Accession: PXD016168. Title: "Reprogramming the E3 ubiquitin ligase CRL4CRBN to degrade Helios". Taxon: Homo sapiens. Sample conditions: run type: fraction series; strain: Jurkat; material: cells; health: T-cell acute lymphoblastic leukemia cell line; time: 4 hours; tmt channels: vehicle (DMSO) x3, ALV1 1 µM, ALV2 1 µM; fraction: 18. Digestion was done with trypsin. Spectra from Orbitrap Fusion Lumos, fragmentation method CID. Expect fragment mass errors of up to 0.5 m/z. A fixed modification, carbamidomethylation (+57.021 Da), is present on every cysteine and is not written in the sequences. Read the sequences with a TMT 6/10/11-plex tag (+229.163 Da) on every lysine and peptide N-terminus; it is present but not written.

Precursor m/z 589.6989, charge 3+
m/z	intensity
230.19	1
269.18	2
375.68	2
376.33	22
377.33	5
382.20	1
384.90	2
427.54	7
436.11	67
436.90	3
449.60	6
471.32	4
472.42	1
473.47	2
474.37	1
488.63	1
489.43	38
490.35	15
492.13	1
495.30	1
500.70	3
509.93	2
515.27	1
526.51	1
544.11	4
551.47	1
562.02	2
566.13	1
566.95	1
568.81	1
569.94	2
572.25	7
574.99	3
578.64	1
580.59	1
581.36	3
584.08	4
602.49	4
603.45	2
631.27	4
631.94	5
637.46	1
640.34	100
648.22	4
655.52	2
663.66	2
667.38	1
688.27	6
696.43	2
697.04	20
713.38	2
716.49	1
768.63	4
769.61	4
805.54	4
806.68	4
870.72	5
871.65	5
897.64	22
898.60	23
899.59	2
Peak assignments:
| m/z | ion |
|---|---|
| 376.33 | y1 |
| 489.43 | y2 |
| 602.49 | y3 |
| 870.72 | y6 |
| 436.11 | y6^2+ |
| 471.32 | b2 |
| 768.63 | b5 |
| 897.64 | b6 |
| 640.34 | b10^2+ |
| 377.33 | y1 13C |
| 472.42 | b2 13C |
| 490.35 | y2 13C |
| 603.45 | y3 13C |
Likeliest peptide: QLPSIEPGNLLK (0.99)
Formula: C75[13C]8H141N17[15N]2O22; Monoisotopic mass: 1766.0708 Da; Backbone bonds with an ion: 6 of 11; Protein: DNA helicase B (HELB, Q8NG08); Neutral mass: 1766.075 Da